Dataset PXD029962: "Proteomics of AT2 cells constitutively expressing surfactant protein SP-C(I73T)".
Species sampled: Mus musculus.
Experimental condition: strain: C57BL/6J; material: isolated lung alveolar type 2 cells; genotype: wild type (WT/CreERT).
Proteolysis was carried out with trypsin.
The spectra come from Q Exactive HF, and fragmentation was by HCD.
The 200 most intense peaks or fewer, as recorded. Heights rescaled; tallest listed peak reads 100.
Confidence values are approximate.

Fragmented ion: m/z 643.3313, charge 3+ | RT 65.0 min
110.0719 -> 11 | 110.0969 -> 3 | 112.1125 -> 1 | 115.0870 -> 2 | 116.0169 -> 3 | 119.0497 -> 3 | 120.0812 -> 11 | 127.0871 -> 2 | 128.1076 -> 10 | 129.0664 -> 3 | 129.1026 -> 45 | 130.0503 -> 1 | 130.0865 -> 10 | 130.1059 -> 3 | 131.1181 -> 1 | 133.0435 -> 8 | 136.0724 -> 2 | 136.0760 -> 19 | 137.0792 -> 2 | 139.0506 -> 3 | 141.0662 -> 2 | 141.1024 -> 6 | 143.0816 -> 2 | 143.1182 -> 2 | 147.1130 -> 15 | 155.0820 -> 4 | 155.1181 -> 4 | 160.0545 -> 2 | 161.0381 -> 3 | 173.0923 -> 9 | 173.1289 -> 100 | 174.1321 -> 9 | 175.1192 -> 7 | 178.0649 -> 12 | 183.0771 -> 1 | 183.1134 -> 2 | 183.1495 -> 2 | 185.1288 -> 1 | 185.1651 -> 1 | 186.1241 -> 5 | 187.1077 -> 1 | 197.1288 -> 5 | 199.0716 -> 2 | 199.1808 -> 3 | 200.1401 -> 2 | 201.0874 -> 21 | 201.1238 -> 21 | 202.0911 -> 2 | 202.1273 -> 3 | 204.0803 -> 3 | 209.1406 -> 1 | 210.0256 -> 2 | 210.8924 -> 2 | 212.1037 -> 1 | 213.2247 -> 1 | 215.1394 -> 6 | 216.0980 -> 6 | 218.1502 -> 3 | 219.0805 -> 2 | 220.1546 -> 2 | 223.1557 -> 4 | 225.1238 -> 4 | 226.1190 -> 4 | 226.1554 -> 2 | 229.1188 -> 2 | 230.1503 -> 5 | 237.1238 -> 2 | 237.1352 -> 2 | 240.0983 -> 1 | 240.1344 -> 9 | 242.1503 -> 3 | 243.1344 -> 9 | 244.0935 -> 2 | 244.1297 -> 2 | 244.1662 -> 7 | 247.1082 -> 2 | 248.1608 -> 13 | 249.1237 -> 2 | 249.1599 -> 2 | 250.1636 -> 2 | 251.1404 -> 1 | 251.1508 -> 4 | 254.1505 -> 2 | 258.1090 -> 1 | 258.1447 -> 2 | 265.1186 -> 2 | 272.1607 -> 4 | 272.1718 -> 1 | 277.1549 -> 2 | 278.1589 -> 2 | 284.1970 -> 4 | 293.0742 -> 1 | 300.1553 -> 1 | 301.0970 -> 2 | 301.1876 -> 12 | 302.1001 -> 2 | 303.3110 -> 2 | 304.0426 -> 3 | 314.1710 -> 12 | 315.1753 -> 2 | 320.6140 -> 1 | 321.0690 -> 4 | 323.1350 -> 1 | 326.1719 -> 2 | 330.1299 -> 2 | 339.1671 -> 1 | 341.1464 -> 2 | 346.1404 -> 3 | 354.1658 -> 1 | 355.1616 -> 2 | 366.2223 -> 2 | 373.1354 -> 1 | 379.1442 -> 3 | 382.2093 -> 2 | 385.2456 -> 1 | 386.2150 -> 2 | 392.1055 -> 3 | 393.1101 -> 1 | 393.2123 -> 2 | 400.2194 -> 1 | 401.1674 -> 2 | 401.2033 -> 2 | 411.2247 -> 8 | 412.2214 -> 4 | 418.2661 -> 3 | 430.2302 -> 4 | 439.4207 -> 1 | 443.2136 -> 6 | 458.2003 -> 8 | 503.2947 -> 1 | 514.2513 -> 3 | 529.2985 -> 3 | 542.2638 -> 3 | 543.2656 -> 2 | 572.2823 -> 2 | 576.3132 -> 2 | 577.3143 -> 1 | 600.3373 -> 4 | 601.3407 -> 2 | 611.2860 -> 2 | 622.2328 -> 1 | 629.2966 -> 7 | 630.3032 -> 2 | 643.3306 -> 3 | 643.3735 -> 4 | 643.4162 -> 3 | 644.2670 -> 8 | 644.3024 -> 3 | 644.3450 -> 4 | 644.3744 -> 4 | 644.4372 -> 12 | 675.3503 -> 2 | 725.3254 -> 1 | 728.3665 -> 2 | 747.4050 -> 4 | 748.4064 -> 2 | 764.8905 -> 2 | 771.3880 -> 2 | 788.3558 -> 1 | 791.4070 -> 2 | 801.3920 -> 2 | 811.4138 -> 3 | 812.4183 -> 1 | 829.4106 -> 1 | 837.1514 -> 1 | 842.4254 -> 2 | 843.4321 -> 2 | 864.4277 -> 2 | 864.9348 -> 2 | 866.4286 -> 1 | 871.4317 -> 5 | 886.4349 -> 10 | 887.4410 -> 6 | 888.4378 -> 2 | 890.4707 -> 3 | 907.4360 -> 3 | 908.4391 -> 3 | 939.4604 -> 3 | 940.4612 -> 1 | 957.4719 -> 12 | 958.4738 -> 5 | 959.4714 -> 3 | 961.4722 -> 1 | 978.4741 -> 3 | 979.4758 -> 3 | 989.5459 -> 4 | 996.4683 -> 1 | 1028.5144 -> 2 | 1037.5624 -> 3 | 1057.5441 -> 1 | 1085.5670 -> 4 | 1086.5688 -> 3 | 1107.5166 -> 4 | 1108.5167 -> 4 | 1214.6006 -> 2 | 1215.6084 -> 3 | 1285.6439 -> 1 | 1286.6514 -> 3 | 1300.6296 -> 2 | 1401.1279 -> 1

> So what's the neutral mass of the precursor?
Applying (m/z − 1.00728) × 3 yields 1926.972 Da.

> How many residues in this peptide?
18 amino acid residues.

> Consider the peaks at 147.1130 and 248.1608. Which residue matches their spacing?
The separation is 101.0478, consistent with threonine (T) at residue mass 101.0477.

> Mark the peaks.
147.1130: y1+
248.1608: y2+
411.2247: y3+
542.2638: y4+
629.2966: y5+
728.3665: y6+
829.4106: y7+
886.4349: y8+
957.4719: y9+
1085.5670: y10+
1214.6006: y11+
1285.6439: y12+
864.4277: y16++
201.1238: b2+
272.1607: b3+
401.2033: b4+
129.1026: y1-H2O+
130.0865: y1-NH3+
230.1503: y2-H2O+
393.2123: y3-H2O+
611.2860: y5-H2O+
939.4604: y9-H2O+
183.1134: b2-H2O+
254.1505: b3-H2O+
173.1289: a2+
244.1662: a3+
643.3306: parent+++
240.1344: internal GTV-H2O
258.1447: internal GTV
300.1553: internal VAE
314.1710: internal AEL
330.1299: internal EAE
400.2194: internal AEKA
443.2136: internal AELE
136.0760: Imm-Y
130.1059: y1-H2O+ iso1
137.0792: Imm-Y iso1
174.1321: a2+ iso1
202.1273: b2+ iso1
315.1753: internal AEL iso1
543.2656: y4+ iso1
630.3032: y5+ iso1
864.9348: y16++ iso1
887.4410: y8+ iso1
888.4378: y8+ iso2
940.4612: y9-H2O+ iso1
958.4738: y9+ iso1
959.4714: y9+ iso2
1086.5688: y10+ iso1

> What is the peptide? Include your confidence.
TVAELEAEKAGTVSMYTK [99%]